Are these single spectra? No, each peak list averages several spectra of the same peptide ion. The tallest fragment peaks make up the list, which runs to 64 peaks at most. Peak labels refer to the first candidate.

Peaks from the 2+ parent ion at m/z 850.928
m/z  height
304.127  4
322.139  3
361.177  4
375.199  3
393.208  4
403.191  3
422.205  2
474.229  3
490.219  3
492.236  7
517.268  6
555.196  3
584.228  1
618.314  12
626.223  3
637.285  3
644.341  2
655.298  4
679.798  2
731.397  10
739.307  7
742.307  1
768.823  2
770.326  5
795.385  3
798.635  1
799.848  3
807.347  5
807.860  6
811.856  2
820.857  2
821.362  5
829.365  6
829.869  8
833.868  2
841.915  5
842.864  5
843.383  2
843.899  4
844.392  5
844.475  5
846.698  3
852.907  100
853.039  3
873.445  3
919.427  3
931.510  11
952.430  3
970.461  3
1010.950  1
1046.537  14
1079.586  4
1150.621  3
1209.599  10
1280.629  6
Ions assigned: b3-H2O (304.127); b3 (322.139); y3 (361.177); b4-H2O (403.191); b5-H2O (474.229); b5 (492.236); y5 (517.268); y6 (618.314); b6-H2O (637.285); b6 (655.298); y7 (731.397); b7 (770.326); precursor-H2O^2+ (841.915); y8 (844.475); y9 (931.510); b9-H2O (952.430); y10 (1046.537); y11 (1209.599); y12 (1280.629)
Likeliest peptide: FSSVAYDSIITGVGER
Match confidence: very high
Could also be: none in contention
Modifications: none; Calculated mass: 1699.8417 Da; Matched intensity: 35%

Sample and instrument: Species of origin: Zea mays. Fragmentation mode: CID.